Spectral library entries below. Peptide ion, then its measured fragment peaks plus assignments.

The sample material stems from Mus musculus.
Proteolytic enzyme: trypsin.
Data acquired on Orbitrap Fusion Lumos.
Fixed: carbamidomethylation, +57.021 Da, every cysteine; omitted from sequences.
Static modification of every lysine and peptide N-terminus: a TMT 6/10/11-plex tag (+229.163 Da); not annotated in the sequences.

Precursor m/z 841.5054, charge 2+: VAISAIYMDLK
ion 120.081: 22
ion 136.076: 14 "Y immonium"
ion 146.097: 7
ion 159.092: 5
ion 167.082: 3
ion 170.838: 3
ion 173.150: 3
ion 175.119: 7
ion 176.160: 4
ion 178.301: 12
ion 181.098: 6
ion 183.149: 5
ion 185.093: 4
ion 186.153: 3
ion 187.726: 3
ion 188.160: 15
ion 197.129: 4
ion 211.145: 3
ion 229.167: 6
ion 230.171: 100 "cleaved tag"
ion 246.156: 5
ion 248.181: 33
ion 254.151: 4 "AIS-H2O internal"
ion 272.161: 3 "AIS internal"
ion 285.124: 3
ion 294.182: 7
ion 301.244: 18 "a1"
ion 302.150: 13
ion 315.260: 6
ion 317.203: 4
ion 322.176: 4
ion 329.239: 18 "b1"
ion 330.146: 17
ion 343.255: 7
ion 366.211: 3
ion 372.281: 5 "a2"
ion 376.276: 29 "y1"
ion 387.167: 14
ion 400.276: 16 "b2"
ion 442.324: 4
ion 478.279: 3
ion 489.361: 24 "y2"
ion 492.267: 6
ion 513.361: 13 "b3"
ion 539.342: 5
ion 575.304: 5
ion 600.393: 11 "b4"
ion 641.301: 12
ion 653.419: 4 "b5-H2O"
ion 671.430: 13 "b5"
ion 735.428: 6 "y4"
ion 784.515: 10 "b6"
ion 828.539: 3
ion 898.489: 6 "y5"
ion 912.535: 3
ion 947.579: 4 "b7"
ion 1044.586: 4
ion 1091.634: 4
ion 1169.648: 5 "y8"
ion 1193.649: 3 "b9"
ion 1324.721: 4
ion 1524.857: 7
ion 1531.000: 3
ion 1652.461: 3
Est. probability: 0.99